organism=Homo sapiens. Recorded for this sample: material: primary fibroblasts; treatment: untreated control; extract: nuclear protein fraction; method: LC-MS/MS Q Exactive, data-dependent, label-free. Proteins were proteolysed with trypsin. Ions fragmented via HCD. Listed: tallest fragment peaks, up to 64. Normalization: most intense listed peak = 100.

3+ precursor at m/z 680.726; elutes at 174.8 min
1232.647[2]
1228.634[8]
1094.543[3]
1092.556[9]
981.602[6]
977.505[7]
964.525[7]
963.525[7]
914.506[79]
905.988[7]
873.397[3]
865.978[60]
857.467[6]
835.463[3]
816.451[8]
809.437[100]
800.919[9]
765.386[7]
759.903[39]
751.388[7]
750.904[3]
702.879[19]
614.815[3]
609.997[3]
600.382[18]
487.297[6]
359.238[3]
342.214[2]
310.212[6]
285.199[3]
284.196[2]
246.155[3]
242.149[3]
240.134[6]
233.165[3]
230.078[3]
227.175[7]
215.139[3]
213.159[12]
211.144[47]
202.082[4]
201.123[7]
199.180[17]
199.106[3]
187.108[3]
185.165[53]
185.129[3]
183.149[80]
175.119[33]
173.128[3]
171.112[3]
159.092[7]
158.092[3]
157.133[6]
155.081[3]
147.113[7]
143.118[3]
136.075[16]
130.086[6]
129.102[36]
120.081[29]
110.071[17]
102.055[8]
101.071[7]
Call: LVPLVNGVREFSEIQLAR
Estimated confidence: secure
Modifications: none; Chemical formula: C92H154N26O26; Explained intensity: 77%; Protein match: Monofunctional C1-tetrahydrofolate synthase, mitochondrial (MTHFD1L, Q6UB35); Organism: Homo sapiens; Measured neutral mass: 2039.156 Da; Residues the ladder does not order: L1-V2, G7-R9, S12-E13
Peaks accounted for:
101.071	immonium Q
102.055	immonium E
120.081	immonium F
157.133	LA-CO internal
158.092	y1-NH3
175.119	y1
183.149	PL-CO internal
185.129	LA internal
185.165	a2
211.144	PL internal
213.159	b2
242.149	IQ internal
246.155	y2
310.212	b3
342.214	y3-NH3
359.238	y3
487.297	y4
600.382	y5
702.879	y12(2+)
750.904	y13-H2O(2+)
751.388	y13-NH3(2+)
759.903	y13(2+)
800.919	y14-NH3(2+)
809.437	y14(2+)
816.451	y7
857.467	y15-NH3(2+)
865.978	y15(2+)
905.988	y16-NH3(2+)
914.506	y16(2+)
963.525	y8
964.525	y8 isotope
1092.556	y9